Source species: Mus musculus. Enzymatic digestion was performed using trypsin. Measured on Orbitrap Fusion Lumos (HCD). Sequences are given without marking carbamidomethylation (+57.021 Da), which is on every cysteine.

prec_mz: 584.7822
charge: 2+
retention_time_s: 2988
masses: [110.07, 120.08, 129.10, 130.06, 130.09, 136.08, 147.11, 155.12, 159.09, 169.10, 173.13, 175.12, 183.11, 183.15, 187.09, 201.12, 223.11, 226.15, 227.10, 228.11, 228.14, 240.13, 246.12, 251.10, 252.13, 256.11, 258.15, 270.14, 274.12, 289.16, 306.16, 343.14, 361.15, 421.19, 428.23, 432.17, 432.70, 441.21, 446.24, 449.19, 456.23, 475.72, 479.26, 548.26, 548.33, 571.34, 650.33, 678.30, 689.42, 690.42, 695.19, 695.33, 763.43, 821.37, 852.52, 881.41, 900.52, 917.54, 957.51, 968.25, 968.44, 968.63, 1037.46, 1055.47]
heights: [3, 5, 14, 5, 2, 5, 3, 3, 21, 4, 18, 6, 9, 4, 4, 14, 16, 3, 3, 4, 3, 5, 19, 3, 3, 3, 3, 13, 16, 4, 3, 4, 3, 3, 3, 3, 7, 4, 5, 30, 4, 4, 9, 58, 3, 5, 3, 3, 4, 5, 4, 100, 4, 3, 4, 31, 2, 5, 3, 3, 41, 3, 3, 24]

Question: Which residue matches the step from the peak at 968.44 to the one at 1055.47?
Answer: A gap of 87.03 fits serine (S), residue mass 87.03.

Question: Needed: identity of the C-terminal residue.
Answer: R (arginine).

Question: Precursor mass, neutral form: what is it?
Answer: Multiplying (m/z − 1.00728) by 2 gives a neutral mass of 1167.550 Da.

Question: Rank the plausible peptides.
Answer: LSSWFVCNR
Conf.: 0.99

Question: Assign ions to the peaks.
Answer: 120.08 immonium F, 159.09 immonium W, 173.13 a2, 175.12 y1, 183.11 b2-H2O, 201.12 b2, 246.12 internal SW-CO, 256.11 internal SW-H2O, 270.14 b3-H2O, 274.12 internal SW, 289.16 y2, 343.14 internal SSW-H2O, 361.15 internal SSW, 421.19 internal SWF, 432.17 y3-NH3, 432.70 y6-NH3²⁺, 441.21 y6²⁺, 449.19 y3, 456.23 b4-H2O, 475.72 y7-H2O²⁺, 548.26 y4, 678.30 y5-NH3, 695.33 y5, 881.41 y6, 968.44 y7, 1037.46 y8-H2O, 1055.47 y8